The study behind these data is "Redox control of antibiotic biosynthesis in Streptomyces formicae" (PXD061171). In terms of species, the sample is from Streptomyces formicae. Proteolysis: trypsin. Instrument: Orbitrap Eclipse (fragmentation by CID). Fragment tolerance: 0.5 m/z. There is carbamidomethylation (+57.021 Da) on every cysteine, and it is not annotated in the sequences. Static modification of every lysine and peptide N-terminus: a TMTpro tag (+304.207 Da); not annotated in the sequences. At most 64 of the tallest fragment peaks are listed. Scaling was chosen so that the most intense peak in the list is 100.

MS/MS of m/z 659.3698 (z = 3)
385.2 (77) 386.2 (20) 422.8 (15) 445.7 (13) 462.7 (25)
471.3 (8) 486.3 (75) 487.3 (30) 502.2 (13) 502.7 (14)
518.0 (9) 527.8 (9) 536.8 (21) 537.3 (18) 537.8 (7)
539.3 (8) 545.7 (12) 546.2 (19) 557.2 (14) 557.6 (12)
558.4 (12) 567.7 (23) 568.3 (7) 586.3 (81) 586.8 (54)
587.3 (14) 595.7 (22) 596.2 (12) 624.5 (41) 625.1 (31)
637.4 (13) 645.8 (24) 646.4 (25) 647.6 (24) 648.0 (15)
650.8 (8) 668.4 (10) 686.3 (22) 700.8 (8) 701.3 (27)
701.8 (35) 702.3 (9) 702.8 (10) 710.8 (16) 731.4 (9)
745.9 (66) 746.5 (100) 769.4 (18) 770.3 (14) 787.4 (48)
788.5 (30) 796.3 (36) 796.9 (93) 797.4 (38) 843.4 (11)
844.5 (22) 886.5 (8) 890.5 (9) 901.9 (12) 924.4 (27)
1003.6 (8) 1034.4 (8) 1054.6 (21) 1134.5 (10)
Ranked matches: {"LANTADLSVTEATPLR": 0.99}
Modified residues: only the fixed ones
Theoretical neutral mass: 1975.0911 Da
Precursor mass error: -1.8 ppm
Intensity explained: 41%
Protein: Tricorn protease homolog (KY5_2665c, A0A291Q885)
Residues: 456-471
Protein's organism: Streptomyces formicae
Observed mass: 1975.088 Da
Stretches of unproven order: L1-D6, P14-R16
What each peak is:
796.9	b13++
586.3	b9-H2O++ or b3-NH3+
385.2	y3+
486.3	y4+
745.9	b12++
787.4	y7+
788.5	y7+ iso1
645.8	b10++
686.3	y6+
386.2	y3+ iso1
769.4	y7-H2O+
557.2	y5+
545.7	b8++
668.4	y6-H2O+
890.5	b6+
1003.6	b7+
471.3	b2-H2O+
539.3	y5-H2O+
886.5	y8+